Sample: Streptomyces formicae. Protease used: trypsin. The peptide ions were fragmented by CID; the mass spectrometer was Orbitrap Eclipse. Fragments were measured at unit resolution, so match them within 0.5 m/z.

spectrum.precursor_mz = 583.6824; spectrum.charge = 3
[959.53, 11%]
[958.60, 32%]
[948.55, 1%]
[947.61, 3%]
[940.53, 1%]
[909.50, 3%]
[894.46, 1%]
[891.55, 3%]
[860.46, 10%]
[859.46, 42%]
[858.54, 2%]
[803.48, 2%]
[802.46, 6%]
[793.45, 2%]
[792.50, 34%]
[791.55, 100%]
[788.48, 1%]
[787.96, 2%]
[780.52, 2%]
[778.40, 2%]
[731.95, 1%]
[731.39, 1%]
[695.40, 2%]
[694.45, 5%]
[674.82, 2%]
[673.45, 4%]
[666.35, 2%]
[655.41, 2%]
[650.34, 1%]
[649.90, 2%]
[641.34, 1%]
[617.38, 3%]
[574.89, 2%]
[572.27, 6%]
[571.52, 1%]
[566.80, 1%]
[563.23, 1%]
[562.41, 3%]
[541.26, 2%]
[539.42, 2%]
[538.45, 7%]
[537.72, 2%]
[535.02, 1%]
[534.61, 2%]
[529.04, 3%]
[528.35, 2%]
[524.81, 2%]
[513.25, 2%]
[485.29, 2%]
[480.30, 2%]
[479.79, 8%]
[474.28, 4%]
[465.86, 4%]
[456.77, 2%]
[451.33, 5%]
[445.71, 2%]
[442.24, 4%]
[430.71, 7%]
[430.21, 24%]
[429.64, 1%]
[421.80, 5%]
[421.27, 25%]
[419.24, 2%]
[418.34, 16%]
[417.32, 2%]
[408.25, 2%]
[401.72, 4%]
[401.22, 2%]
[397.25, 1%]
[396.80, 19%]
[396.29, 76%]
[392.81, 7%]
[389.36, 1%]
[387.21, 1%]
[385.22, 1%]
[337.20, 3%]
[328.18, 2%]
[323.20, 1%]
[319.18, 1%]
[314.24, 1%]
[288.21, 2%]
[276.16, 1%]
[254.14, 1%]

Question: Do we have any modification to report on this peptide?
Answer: Yes, record a TMTpro tag on the N-terminus.

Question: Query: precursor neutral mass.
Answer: 1748.025 Da. Working: subtract the proton mass 1.00728 from the m/z, then multiply by 3.

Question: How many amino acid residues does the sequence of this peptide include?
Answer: A total of 14 residues.

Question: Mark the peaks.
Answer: y2 288.21; y7^2 396.29; b1 418.34; b1+i 419.24; b6^2 430.21; y9^2 474.28; b7^2 479.79; b8^2 528.35; y4 538.45; y4+i 539.42; b4 673.45; y6 694.45; y6+i 695.40; b13^2 787.96; y7 791.55; y7+i 792.50; b5 802.46; b5+i 803.48; b6 859.46; b6+i 860.46; y9 947.61; y9+i 948.55; b7 958.60; b7+i 959.53

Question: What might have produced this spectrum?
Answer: [+304.2071]-LPGTEGVPGVHLLR
ID confidence: high, 99%